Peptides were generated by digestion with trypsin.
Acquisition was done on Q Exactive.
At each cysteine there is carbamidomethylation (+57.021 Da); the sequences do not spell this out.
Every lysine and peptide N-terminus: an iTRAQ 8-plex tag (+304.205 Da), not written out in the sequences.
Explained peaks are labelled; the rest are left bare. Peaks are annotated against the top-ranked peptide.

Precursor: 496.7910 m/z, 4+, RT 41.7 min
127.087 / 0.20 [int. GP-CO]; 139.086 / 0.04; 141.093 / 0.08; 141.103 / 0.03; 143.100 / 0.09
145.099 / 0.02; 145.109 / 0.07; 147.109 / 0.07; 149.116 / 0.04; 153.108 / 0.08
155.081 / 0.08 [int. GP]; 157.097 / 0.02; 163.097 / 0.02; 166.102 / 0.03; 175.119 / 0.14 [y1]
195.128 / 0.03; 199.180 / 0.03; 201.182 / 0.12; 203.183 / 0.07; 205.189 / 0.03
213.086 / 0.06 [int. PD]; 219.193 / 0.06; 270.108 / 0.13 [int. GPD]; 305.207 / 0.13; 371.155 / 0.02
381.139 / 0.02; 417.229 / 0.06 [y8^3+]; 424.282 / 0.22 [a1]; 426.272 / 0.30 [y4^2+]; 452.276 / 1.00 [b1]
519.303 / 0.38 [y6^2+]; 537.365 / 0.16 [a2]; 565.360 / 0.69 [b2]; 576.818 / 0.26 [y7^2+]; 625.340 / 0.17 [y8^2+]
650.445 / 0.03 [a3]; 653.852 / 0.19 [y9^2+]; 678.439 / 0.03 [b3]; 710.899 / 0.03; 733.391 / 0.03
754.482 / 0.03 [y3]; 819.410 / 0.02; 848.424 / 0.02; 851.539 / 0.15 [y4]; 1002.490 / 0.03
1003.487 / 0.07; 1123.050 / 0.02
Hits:
1) FLIGPDGEPFKR, 99%
Monoisotopic mass: 1983.1403 Da | Matched intensity: 76% | Backbone bonds with an ion: 9 of 11 | Order not shown by the fragments: G7-E8, F10-K11